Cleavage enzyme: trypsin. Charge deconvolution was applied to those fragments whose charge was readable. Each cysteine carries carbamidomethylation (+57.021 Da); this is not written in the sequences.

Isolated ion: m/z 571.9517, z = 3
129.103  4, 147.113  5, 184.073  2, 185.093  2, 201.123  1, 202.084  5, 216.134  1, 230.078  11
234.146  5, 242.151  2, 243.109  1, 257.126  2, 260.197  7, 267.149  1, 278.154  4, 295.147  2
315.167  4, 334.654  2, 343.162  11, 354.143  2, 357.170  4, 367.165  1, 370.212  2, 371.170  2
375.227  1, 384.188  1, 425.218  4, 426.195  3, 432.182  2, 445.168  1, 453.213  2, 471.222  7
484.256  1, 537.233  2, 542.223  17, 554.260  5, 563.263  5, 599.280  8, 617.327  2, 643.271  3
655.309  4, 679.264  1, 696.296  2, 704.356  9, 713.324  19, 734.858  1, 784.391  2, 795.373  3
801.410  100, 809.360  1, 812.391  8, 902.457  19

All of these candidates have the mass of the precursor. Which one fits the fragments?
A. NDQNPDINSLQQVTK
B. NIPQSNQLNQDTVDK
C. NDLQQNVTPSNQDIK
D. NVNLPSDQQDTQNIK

C
Matched ions (b and y): 2 for A, 1 for B, 13 for C and 2 for D.

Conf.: 0.99
Assignments: 801.410 y7, 713.324 b6, 902.457 y8, 542.223 int PSNQD, 230.078 b2, 343.162 b3, 704.356 y6, 812.391 b7, 599.280 b5, 471.222 b4, 260.197 y2, 147.113 y1, 202.084 a2, 129.103 y1-H2O, 315.167 a3, 655.309 int PSNQDI, 784.391 y7-NH3, 696.296 b6-NH3, 257.126 int QQ, 617.327 y5, 242.151 int LQ, 185.093 int PS, 371.170 int QQN, 370.212 int LQQ, 453.213 b4-H2O, 201.123 int VT, 445.168 int SNQD, 375.227 y3, 484.256 int LQQN, 243.109 int QN